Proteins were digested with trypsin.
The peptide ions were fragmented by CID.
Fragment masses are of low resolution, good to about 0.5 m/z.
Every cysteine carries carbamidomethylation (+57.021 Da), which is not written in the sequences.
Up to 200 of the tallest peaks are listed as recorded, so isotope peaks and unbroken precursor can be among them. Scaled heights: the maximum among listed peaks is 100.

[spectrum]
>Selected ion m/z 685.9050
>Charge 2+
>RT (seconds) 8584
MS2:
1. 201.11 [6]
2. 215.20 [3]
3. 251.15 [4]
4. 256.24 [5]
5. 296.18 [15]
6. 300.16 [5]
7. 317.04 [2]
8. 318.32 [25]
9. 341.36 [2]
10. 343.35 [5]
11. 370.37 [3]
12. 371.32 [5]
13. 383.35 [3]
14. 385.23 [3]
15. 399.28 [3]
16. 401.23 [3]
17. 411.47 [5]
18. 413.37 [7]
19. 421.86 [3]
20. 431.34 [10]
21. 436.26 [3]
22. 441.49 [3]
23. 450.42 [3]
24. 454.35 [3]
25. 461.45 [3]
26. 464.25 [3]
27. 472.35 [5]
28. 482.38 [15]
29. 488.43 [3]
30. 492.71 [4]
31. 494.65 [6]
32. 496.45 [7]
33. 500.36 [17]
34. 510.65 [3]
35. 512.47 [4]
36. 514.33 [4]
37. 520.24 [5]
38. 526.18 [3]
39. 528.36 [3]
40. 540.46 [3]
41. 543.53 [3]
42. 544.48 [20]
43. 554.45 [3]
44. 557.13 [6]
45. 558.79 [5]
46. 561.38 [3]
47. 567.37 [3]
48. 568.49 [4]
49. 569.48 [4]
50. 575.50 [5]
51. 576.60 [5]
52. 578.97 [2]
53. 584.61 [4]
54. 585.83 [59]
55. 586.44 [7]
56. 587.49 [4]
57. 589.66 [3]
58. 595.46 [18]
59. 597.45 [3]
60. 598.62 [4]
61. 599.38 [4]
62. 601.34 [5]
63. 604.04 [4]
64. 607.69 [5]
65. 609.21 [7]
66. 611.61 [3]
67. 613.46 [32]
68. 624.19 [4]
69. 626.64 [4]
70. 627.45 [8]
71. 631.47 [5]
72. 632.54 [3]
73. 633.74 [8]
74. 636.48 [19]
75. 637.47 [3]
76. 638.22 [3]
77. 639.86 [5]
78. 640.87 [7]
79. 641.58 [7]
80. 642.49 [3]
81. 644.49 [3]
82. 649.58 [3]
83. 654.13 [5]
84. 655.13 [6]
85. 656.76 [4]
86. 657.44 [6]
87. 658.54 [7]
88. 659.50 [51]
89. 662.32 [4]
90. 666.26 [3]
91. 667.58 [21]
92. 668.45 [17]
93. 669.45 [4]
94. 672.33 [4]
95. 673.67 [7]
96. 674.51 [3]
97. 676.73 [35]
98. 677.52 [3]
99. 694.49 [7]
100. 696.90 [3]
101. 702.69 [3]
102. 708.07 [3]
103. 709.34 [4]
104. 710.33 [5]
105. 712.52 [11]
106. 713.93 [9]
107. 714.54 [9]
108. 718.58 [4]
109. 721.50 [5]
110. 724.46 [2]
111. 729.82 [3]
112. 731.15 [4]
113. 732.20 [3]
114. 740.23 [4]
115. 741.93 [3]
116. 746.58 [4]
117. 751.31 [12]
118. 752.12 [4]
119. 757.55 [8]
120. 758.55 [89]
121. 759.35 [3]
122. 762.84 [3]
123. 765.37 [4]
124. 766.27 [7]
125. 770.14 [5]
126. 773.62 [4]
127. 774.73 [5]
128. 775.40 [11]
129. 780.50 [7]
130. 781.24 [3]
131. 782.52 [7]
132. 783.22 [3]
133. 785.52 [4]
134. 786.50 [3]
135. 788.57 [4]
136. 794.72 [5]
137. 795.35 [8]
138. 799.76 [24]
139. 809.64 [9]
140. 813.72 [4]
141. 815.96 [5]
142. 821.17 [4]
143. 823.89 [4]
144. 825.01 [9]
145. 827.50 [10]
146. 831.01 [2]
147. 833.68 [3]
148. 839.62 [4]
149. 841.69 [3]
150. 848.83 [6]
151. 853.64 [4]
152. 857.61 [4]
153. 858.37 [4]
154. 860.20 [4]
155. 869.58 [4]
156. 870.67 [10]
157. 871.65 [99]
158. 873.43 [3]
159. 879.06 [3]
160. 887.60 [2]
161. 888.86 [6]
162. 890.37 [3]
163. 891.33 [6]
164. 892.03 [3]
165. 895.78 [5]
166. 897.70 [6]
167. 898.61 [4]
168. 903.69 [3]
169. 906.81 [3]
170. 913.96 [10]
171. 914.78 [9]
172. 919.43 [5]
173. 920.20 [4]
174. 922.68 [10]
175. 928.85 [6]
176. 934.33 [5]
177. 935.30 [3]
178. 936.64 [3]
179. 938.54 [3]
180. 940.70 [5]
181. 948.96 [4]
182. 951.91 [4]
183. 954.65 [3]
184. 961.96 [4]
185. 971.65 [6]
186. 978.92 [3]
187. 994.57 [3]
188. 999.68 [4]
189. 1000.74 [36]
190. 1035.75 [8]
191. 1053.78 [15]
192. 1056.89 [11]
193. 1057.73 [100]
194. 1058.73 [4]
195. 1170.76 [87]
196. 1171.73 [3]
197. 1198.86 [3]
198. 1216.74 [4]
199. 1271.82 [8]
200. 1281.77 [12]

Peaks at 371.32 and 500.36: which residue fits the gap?
Taking the difference yields 129.04, in agreement with glutamate (E), residue mass 129.04.

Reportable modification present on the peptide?
Yes. On the peptide: a heavy SILAC label on K12.

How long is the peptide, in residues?
It contains 12 residues.

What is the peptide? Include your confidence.
VTLGEIVDLLYK[Label:13C(6)15N(2)] (almost certain, 99%)

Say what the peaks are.
b3-H2O+ 296.18
y2+ 318.32
a4+ 343.35
b4+ 371.32
y3+ 431.34
a5+ 472.35
b5-H2O+ 482.38
b5+ 500.36
y4+ 544.48
y10++ 585.83
b6-H2O+ 595.46
b6+ 613.46
y11-H2O++ 627.45
y11++ 636.48
y5+ 659.50
precursor-H2O++ 676.73
b7-H2O+ 694.49
b7+ 712.52
y6+ 758.55
b8+ 827.50
y7-H2O+ 853.64
y7+ 871.65
b9-H2O+ 922.68
b9+ 940.70
y8+ 1000.74
b10-H2O+ 1035.75
b10+ 1053.78
y9+ 1057.73
y9+ isotope 1058.73
y10+ 1170.76
y10+ isotope 1171.73
b11+ 1216.74
y11+ 1271.82

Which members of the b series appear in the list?
b4, b5, b6, b7, b8, b9, b10 and b11.

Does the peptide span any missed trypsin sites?
Missed sites: 0.